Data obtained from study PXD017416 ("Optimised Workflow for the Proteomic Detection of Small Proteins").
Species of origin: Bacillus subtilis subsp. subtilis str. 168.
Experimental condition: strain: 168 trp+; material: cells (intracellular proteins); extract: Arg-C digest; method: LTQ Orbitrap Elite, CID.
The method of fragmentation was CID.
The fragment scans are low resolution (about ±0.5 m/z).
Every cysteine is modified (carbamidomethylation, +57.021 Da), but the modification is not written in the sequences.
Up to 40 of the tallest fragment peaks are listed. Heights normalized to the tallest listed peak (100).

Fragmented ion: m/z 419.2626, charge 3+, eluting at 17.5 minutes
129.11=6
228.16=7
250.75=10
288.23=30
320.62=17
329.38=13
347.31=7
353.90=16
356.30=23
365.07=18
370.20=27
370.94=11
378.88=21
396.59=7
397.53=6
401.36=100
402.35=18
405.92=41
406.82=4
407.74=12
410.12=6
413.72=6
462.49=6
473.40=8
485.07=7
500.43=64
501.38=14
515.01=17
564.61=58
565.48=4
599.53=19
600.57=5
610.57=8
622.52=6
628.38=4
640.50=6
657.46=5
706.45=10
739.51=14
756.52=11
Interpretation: KVKEGDVVIIR (confidence 99%)
Molecular formula: C56H102N16O16; Calculated mass: 1254.7660 Da; Precursor error: -0.0 ppm; Share of listed intensity explained: 63%; Bond coverage: 7 of 10; Observed mass: 1254.766 Da
Fragment ions: 228.16 [b2], 250.75 [y4++], 288.23 [y2], 329.38 [b6++], 356.30 [b3], 378.88 [b7++], 401.36 [y3], 402.35 [y3 isotope], 485.07 [b9++], 500.43 [y4], 501.38 [y4 isotope], 515.01 [y9++], 564.61 [y10++], 599.53 [y5], 600.57 [y5 isotope], 657.46 [b6], 756.52 [b7]